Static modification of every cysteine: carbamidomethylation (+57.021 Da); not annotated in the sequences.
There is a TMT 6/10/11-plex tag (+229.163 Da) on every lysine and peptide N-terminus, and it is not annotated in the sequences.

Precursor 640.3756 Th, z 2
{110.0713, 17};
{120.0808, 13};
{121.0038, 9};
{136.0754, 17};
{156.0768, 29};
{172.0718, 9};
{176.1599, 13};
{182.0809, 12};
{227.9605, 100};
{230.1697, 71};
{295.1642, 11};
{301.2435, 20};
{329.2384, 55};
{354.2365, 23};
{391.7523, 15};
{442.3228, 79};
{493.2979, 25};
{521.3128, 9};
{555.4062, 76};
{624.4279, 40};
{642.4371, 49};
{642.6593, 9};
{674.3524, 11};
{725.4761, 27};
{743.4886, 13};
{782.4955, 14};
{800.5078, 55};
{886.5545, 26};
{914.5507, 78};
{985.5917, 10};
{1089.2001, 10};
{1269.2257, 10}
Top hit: VIISTGNALY - 0.99
Modified residues: only the fixed ones
Chemical formula: C56[13C]4H99N12[15N]O17
Monoisotopic mass: 1278.7386 Da
Mass error: -1.6 ppm
Matched intensity: 69%
Backbone bonds with an ion: 9 of 9
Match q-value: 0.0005
Protein: Uninflatable, isoform C (uif, E1JHA6)
Residues: 408-417
Peptide ends: one end was not made by the enzyme
Peak identities:
ion	m/z
b2	442.32
b7	914.55
b3	555.41
cleaved tag	230.17
b1	329.24
b6	800.51
b4	642.44
b4-H2O	624.43
b5-H2O	725.48
a7	886.55
a1	301.24
immonium Y	136.08
b6-H2O	782.50
b5	743.49
y1	182.08
y2	295.16
b8	985.59
internal GN	172.07

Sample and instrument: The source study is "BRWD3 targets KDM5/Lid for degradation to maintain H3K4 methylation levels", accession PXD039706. The sample under study is from Drosophila melanogaster. The sample: material: embryos; time: 18-24 h after egg laying; extract: anti-HA immunoprecipitation; mixed conditions: BRWD3-HA IP and Oregon-R control IP, 3 replicates each. Proteins were subjected to digestion with trypsin. Mass spectrometer: Orbitrap Fusion. Fragmentation method: HCD.